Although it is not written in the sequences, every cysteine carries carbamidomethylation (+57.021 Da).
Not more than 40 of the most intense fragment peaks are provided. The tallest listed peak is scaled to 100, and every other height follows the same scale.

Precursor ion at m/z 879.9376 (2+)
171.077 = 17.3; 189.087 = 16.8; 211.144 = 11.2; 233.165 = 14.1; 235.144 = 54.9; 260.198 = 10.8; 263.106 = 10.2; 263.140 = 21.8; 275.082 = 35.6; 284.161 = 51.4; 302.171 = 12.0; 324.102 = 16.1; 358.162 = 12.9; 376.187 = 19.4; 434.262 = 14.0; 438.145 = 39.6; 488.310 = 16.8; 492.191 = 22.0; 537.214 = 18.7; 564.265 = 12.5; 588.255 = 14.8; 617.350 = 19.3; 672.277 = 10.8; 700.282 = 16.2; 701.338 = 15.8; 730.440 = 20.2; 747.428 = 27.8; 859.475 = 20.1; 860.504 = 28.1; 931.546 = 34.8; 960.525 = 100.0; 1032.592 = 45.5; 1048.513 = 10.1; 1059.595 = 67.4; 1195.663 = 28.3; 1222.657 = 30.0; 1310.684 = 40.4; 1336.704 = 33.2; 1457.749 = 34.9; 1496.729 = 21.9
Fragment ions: 960.525 y8+ | 1059.595 y9+ | 235.144 a2+ | 438.145 internal YCN | 275.082 internal CN | 1336.704 y11+ | 1222.657 y10+ | 1496.729 y12+ | 263.140 b2+ | 730.440 y6+ | 859.475 y7+ | 617.350 y5+ | 537.214 b4+ | 488.310 y4+ | 700.282 b5+ | 324.102 internal YC | 358.162 internal IED | 260.198 y2+
Potential peptides:
1. VYCNYVTEIEDLIK | 99%
PTMs: only the fixed ones; Precursor error: +3.4 ppm; Explained intensity: 53%; Bond coverage: 10 of 13; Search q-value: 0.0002
Likely interfering peptide: STLFDYTAIEALTSVK, charge 2, m/z 879.97; its peaks: 189.087 b2+ | 302.171 b3+ | 434.262 y4+ | 564.265 b5+ | 747.428 y7+ | 931.546 y9+ | 1032.592 y10+ | 1195.663 y11+ | 1310.684 y12+ | 1457.749 y13+

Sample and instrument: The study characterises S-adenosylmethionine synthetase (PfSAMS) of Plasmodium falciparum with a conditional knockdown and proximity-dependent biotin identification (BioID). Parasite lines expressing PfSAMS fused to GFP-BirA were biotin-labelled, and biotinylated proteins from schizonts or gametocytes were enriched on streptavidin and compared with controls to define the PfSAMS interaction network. Conditions of this sample: organism: Plasmodium falciparum; strain: NF54; extract: streptavidin pull-down of biotinylated proteins; method: nanoLC-MS/MS Orbitrap Exploris 480 DDA positive mode. Protease for the digest: trypsin. Acquired with HCD fragmentation.